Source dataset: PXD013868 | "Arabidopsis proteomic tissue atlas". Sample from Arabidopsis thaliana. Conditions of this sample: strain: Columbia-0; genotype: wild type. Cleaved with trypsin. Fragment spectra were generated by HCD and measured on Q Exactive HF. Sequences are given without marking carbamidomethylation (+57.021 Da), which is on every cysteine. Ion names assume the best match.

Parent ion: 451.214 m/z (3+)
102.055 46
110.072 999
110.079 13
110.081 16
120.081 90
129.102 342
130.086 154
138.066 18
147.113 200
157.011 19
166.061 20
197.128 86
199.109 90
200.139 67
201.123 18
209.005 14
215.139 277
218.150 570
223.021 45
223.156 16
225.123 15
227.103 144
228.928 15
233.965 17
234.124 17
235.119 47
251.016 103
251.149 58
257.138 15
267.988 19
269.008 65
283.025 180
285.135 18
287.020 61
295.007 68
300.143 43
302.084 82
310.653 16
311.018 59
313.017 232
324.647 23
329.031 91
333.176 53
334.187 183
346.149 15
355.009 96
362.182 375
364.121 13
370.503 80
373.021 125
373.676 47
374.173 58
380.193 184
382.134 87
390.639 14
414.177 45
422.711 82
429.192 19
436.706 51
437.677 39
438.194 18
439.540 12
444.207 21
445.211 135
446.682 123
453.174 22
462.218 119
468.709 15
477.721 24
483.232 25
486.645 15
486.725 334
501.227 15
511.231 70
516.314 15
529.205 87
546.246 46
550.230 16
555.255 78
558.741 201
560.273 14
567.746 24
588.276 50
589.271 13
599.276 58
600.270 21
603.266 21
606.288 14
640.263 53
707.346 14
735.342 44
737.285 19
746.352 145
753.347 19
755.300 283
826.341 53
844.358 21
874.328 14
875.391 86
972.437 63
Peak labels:
147.113 → y1
218.150 → y2
333.176 → y3
462.218 → y4
599.276 → y5
300.143 → y5(2+)
746.352 → y6
373.676 → y6(2+)
875.391 → y7
438.194 → y7(2+)
972.437 → y8
486.725 → y8(2+)
555.255 → y9(2+)
370.503 → y9(3+)
380.193 → b3
606.288 → b5
753.347 → b6
567.746 → b9(2+)
603.266 → b10(2+)
129.102 → y1-H2O
130.086 → y1-NH3
200.139 → y2-H2O
201.123 → y2-NH3
444.207 → y4-H2O
429.192 → y7-H2O(2+)
477.721 → y8-H2O(2+)
546.246 → y9-H2O(2+)
225.123 → b2-H2O
362.182 → b3-H2O
588.276 → b5-H2O
735.342 → b6-H2O
436.706 → b7-H2O(2+)
501.227 → b8-H2O(2+)
558.741 → b9-H2O(2+)
102.055 → a1
215.139 → a2
445.211 → prec-H2O(3+)
199.109 → internal PE-CO
223.156 → internal LH-CO
227.103 → internal PE
235.119 → internal HP
251.149 → internal LH
257.138 → internal FH-CO
285.135 → internal FH
374.173 → internal PEF
382.134 → internal HED
414.177 → internal EFH
453.174 → internal HEDA
511.231 → internal HPEF
529.205 → internal FHED
755.300 → internal PEFHED
110.072 → immonium H
120.081 → immonium F
Suggested sequence: ELHPEFHEDAK
How sure: 99%
Close rivals: n/a
Modifications: none; Theoretical neutral mass: 1350.6204 Da; Matched intensity: 73%; Cleavages seen: 9 of 10; Organism: Arabidopsis thaliana; Residues whose order the peaks leave open: E1-L2